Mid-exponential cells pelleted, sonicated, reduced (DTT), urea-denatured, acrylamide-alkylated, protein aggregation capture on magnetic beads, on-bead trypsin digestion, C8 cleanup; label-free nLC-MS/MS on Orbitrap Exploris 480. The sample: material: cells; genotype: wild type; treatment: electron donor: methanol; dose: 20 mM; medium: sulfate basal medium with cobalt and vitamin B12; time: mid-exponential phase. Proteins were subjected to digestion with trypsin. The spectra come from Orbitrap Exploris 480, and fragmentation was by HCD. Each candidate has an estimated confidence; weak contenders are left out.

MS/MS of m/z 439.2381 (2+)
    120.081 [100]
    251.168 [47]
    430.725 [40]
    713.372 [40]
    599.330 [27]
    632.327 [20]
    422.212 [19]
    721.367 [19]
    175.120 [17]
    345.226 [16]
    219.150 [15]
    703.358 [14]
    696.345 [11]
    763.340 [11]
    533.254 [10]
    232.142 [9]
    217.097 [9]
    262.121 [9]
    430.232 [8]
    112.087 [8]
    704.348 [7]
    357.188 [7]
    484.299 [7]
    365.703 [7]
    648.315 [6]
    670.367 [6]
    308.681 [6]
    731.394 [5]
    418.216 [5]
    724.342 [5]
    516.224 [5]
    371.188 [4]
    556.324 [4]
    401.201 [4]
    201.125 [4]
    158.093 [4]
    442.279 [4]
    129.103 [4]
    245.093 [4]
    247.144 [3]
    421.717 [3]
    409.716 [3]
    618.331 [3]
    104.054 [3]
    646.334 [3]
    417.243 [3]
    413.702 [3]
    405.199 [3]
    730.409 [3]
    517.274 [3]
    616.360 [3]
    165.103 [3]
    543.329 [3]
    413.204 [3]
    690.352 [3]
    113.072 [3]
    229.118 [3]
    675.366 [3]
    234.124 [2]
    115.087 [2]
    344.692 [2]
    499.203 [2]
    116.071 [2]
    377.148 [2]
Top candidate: FNDRLGR
Certainty: 0.99
Lower-ranked matches: nothing close
Modifications: none
Elemental formula: C37H60N14O11
Intensity explained: 64%
Bond coverage: 6 of 6
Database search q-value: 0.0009
Residues whose order the peaks leave open: none
Annotation: {"immonium R-NH3": 112.087, "immonium F": 120.081, "y1-NH3": 158.093, "y1": 175.120, "y2": 232.142, "a2": 234.124, "b2-NH3": 245.093, "y4²⁺": 251.168, "b2": 262.121, "y5²⁺": 308.681, "y3": 345.226, "y6-NH3²⁺": 357.188, "y6²⁺": 365.703, "b3": 377.148, "parent-H2O²⁺": 430.232, "parent-NH3²⁺": 430.725, "y4-NH3": 484.299, "b4-NH3": 516.224, "b4": 533.254, "y5-NH3": 599.330, "y5": 616.360, "b5": 646.334, "b6": 703.358, "y6-NH3": 713.372, "y6": 730.409}